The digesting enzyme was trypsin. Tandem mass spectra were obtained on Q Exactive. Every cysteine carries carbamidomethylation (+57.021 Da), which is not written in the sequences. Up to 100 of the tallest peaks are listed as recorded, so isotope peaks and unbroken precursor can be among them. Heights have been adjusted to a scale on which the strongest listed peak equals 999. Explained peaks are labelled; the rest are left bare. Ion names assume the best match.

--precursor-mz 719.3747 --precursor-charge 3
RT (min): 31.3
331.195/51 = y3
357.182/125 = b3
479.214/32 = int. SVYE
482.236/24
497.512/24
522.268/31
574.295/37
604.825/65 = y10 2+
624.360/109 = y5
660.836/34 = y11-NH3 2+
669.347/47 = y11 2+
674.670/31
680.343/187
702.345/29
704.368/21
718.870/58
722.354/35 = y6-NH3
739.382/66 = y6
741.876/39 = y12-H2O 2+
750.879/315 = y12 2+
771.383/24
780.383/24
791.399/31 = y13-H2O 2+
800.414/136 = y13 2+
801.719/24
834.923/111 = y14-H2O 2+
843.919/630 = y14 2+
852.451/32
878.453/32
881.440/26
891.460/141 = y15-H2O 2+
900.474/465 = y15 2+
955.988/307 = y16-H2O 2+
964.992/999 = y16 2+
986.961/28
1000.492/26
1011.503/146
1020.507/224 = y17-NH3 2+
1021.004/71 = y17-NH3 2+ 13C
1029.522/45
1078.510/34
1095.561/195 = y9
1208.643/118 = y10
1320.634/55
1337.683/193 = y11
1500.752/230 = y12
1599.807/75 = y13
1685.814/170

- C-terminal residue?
  K, that is, lysine.

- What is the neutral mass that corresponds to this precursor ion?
  The m/z less the proton mass (1.00728), all multiplied by 3, is 2155.102 Da.

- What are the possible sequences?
  VQELSVYEINELDRHSPK, probability 0.99

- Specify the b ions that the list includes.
  b3.

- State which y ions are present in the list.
  y3, y5, y6, y9, y10, y11, y12, y13, y14, y15 and y16.

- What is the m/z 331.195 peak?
  The peak at m/z 331.195 belongs to y3, i.e. the last 3 residues (SPK), charge 1+.